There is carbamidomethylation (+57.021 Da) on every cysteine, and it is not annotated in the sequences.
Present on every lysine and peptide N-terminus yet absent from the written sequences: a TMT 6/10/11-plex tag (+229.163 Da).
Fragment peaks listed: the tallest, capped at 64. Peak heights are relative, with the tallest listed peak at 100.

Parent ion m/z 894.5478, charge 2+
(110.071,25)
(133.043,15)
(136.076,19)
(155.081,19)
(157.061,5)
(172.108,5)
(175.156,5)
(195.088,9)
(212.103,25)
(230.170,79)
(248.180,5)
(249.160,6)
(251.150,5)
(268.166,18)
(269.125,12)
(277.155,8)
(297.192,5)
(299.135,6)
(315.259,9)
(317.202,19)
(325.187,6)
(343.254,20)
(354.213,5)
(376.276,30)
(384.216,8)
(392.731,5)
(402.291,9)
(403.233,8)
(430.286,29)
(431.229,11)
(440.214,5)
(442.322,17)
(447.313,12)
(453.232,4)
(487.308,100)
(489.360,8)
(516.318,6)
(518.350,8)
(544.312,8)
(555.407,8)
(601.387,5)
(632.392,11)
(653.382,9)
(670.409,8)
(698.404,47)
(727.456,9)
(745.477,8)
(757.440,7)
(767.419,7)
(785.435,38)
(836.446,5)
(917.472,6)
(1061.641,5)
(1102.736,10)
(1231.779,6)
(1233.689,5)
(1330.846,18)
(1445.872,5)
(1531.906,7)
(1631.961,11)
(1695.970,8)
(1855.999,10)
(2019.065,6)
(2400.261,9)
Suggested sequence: IVIGDASETALLK
Probability correct: 0.90
Close rivals: none
Modifications: only the fixed ones | Molecular formula: C75[13C]8H144N16[15N]2O24 | Calculated mass: 1787.0810 Da | Residues whose order the peaks leave open: G4-D5, A6-L11
Fragment annotation: [(376.276, "y1"), (489.360, "y2"), (1061.641, "y8"), (1233.689, "y10"), (343.254, "b1"), (442.322, "b2"), (555.407, "b3"), (727.456, "b5"), (315.259, "a1"), (230.170, "intact tag")]

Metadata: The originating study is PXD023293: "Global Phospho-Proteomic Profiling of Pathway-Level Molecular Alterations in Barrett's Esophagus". The sample under study is from Homo sapiens. Sample details: material: esophageal biopsy; multiplexed: Barrett's esophagus, paired adjacent normal and non-Barrett's control biopsies. The digestion used trypsin. Mass spectrometer: Q Exactive HF-X. The software merged each recognised isotope cluster into one peak at charge 1.